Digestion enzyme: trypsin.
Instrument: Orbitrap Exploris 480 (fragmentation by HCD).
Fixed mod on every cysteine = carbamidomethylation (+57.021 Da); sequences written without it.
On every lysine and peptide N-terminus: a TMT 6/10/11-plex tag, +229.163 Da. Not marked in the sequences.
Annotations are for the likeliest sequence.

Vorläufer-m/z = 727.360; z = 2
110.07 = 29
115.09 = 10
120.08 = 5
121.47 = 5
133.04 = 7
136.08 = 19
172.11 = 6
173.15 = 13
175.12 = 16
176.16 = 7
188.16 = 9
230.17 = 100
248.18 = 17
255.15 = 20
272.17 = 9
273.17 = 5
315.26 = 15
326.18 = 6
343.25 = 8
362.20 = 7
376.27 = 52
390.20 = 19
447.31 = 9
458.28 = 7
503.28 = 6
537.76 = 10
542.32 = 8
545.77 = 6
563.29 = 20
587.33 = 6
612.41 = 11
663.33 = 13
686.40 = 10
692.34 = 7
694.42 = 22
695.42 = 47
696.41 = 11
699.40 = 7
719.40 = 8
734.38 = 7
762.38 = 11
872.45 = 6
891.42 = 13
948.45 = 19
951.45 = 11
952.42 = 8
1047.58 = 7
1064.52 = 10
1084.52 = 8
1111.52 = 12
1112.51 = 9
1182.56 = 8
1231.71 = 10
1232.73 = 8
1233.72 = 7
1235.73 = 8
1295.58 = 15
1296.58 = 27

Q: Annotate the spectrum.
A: 175.12: y1; 272.17: y2; 563.29: y5; 692.34: y6; 951.45: y8; 1064.52: y9; 390.20: b1; 503.28: b2; 663.33: b3; 762.38: b4; 891.42: b5; 948.45: b6; 1111.52: b7; 1182.56: b8; 255.15: y2-NH3; 326.18: y3-NH3; 362.20: a1; 133.04: C(cam) immonium; 136.08: Y immonium; 230.17: cleaved tag

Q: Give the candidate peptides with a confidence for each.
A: CLCVEGYAPR 99%

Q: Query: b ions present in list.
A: b1, b2, b3, b4, b5, b6, b7 and b8.